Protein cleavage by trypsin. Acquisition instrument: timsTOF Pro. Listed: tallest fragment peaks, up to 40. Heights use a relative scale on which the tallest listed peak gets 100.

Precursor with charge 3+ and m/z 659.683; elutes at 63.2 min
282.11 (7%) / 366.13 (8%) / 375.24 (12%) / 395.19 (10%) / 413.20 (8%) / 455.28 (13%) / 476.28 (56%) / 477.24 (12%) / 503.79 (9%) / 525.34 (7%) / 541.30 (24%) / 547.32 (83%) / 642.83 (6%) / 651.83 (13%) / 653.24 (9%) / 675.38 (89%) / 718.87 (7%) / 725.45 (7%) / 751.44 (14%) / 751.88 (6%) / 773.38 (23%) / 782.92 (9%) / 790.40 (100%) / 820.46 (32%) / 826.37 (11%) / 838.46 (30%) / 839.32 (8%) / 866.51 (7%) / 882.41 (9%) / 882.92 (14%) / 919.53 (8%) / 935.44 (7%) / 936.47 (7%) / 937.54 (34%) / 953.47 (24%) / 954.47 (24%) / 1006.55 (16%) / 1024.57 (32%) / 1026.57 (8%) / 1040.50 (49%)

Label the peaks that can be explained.
375.24: y3; 476.28: y4; 547.32: y5; 675.38: y6; 790.40: y7; 953.47: y8; 477.24: y8 2+; 1040.50: y9; 718.87: y13 2+; 782.92: y14 2+; 413.20: b4; 541.30: b5; 751.44: b7; 838.46: b8; 937.54: b9; 1024.57: b10; 651.83: b12 2+; 773.38: y7-NH3; 282.11: b3-H2O; 395.19: b4-H2O; 820.46: b8-H2O; 919.53: b9-H2O; 1006.55: b10-H2O; 642.83: b12-H2O 2+; 366.13: int(SYD); 954.47: y8 13C

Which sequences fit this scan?
DPSLKPLSVSYDQATSLR
Confidence in the match: confident